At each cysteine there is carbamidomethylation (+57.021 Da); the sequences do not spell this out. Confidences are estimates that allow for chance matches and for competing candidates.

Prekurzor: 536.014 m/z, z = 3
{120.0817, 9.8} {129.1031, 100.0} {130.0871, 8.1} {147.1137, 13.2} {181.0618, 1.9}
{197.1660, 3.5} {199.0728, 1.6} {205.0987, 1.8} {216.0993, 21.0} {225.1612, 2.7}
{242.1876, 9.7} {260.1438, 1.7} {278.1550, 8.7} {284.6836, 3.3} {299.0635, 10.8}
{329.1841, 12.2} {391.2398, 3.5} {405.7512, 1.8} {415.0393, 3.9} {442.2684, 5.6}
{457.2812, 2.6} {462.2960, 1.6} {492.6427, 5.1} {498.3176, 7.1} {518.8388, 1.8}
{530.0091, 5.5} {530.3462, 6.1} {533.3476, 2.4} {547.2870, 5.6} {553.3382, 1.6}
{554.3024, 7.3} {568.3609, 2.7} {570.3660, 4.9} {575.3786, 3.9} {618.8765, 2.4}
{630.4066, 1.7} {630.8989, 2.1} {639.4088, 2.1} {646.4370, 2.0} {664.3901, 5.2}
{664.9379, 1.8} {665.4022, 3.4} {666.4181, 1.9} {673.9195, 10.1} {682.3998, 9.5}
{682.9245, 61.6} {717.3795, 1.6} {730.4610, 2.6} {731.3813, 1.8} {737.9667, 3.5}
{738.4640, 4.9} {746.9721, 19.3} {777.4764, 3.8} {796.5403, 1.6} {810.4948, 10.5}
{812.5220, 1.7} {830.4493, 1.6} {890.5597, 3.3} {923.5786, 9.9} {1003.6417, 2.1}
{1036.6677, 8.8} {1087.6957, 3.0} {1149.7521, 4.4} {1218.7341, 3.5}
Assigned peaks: 129.10 (y(1)-H2O), 130.09 (y(1)-NH3), 147.11 (y(1)), 216.10 (int(SQ)), 225.16 (b(2)-NH3), 242.19 (b(2)), 260.14 (y(2)-H2O), 278.16 (y(2)), 329.18 (int(SQI)), 391.24 (y(3)), 405.75 (y(6)++), 442.27 (int(SQIL)), 457.28 (b(4)), 462.30 (y(7)++), 498.32 (y(12)+++), 518.84 (y(8)++), 530.01 (precursor-H2O+++), 530.35 (precursor-H2O+++ M+1), 533.35 (int(LKKY)), 553.34 (b(5)-NH3), 554.30 (y(4)), 570.37 (b(5)), 575.38 (y(9)++), 630.90 (y(10)-NH3++), 639.41 (y(10)++), 664.94 (b(11)++), 666.42 (b(6)-NH3), 673.92 (y(11)-H2O++), 682.40 (y(5)), 682.92 (y(11)++), 730.46 (b(12)++), 737.97 (y(12)-H2O++), 738.46 (y(12)-NH3++), 746.97 (y(12)++), 796.54 (b(7)), 810.49 (y(6)), 923.58 (y(7)), 1036.67 (y(8)), 1149.75 (y(9))
Shortlist:
1) LKSQILLKKYLMK: very strong, 99%
Molecular formula: C76H136N18O17S
Calculated mass: 1605.0052 Da
Bonds covered: 12 of 12

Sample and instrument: The biological material was derived from Homo sapiens. The peptides come from proteins digested with trypsin. Precursor fragmentation: HCD.